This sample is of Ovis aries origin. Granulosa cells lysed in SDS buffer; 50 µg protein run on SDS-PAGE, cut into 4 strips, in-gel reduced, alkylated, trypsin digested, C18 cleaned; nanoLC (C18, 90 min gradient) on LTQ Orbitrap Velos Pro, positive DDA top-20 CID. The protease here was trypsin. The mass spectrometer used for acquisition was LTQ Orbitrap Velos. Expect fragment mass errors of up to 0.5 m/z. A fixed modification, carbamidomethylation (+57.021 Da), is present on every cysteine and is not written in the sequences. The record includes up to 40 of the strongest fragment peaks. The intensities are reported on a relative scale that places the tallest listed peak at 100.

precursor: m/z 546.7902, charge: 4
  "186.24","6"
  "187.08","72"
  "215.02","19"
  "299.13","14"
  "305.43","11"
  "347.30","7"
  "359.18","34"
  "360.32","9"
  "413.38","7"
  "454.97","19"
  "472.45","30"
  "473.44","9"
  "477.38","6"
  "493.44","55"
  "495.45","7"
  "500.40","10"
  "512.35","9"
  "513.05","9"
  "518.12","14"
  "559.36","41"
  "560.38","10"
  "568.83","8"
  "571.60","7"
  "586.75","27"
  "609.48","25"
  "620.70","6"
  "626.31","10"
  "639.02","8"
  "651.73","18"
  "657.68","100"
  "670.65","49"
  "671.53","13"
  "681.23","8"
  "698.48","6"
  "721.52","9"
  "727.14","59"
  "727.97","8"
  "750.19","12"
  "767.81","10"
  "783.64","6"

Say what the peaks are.
y3 (359.18), y4 (472.45), y5 (609.48), y5^2 (305.43), y8^2 (454.97), y9^2 (512.35), y10^2 (568.83), y11^2 (626.31), y17^3 (657.68), b2 (215.02), b11^2 (639.02), a2 (187.08), y3 M+1 (360.32), y4 M+1 (473.44)

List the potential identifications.
#1 DVPDHKELNLDVSIHLPSR, probability 0.99